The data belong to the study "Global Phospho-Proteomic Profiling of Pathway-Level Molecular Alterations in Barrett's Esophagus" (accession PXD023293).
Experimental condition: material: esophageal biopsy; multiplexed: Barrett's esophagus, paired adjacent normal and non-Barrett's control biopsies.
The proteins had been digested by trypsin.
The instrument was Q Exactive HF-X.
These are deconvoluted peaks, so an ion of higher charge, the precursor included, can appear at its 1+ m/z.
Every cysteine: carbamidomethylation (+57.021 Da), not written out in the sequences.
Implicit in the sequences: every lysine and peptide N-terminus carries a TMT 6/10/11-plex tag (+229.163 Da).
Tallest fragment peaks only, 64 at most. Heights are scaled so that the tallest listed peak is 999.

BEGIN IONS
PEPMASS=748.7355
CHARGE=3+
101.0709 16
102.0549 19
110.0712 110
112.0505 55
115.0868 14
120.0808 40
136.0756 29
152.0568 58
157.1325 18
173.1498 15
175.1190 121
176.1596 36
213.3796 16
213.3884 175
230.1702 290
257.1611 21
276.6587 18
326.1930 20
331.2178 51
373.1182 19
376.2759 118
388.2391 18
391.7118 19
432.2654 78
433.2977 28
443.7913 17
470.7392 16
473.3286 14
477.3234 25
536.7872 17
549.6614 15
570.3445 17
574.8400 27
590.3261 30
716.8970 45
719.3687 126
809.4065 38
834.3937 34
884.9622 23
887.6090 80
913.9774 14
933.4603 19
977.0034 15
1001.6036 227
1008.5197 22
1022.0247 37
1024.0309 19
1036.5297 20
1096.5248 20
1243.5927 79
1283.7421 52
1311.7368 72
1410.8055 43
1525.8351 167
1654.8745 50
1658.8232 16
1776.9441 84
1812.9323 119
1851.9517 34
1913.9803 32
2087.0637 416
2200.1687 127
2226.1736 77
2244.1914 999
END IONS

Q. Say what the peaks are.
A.
175.1190 y1 +R
590.3261 y5
719.3687 y6 +E
834.3937 y7 +D
933.4603 y8 +V
1096.5248 y9 +Y
1243.5927 y10 +F
1812.9323 y13 +PKD
1913.9803 y14 +T
331.2178 b1 +T
432.2654 b2 +T
443.7913 b4 2+ +PK
1001.6036 b5 +D
574.8400 b6 2+ +F
1311.7368 b7 +Y
1410.8055 b8 +V
1525.8351 b9 +D
1654.8745 b10 +E
884.9622 b11 2+ +N
257.1611 y2-NH3
1851.9517 b12-H2O
977.0034 b13-H2O 2+
1283.7421 a7
2244.1914 parent
570.3445 int. PKD
102.0549 imm E
120.0808 imm F
136.0756 imm Y
230.1702 whole tag

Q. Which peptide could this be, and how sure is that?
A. TTPKDFYVDENTTVR
P(correct): 99%

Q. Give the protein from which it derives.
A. Kallistatin (SERPINA4, P29622), residues 228 to 242.

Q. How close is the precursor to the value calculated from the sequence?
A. Using the theoretical m/z of 748.7353, one obtains an error of +0.3 ppm.